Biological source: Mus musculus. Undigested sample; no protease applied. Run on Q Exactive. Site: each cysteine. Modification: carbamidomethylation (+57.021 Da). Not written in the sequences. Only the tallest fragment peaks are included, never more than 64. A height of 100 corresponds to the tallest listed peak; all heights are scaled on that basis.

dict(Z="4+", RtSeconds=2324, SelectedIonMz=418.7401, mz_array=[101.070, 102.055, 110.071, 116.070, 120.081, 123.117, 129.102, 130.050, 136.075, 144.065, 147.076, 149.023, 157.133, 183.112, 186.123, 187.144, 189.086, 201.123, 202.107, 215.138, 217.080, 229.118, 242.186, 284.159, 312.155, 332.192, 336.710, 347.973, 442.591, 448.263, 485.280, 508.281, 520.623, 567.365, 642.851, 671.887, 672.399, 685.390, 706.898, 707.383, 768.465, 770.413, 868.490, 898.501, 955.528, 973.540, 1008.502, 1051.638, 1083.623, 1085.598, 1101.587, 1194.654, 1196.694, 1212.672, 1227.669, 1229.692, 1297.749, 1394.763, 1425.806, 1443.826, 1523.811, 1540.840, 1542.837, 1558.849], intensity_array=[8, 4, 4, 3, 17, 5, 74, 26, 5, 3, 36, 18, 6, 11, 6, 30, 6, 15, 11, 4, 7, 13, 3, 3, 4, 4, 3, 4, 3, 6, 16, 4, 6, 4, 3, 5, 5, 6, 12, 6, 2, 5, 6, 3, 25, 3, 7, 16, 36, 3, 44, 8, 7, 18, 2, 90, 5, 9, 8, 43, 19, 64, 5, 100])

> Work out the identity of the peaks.
y14 1558.849 | y11 1229.692 | y14-H2O 1540.840 | y13 1443.826 | y1 147.076 | int TI-CO 187.144 | y1-NH3 130.050 | y11-NH3 1212.672 | a2 201.123 | b2 229.118 | y13-H2O 1425.806 | Q immonium 101.070 | int DT 217.080 | y12^3 448.263 | int DT-CO 189.086 | int GK 186.123 | y7-NH3 770.413 | y12^2 671.887 | int TI 215.138 | b3-H2O 312.155 | y3 332.192 | int IK 242.186 | y6^2 336.710 | b11 1227.669

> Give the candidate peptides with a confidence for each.
1. LDTIKSNLDRALGKQ - 99%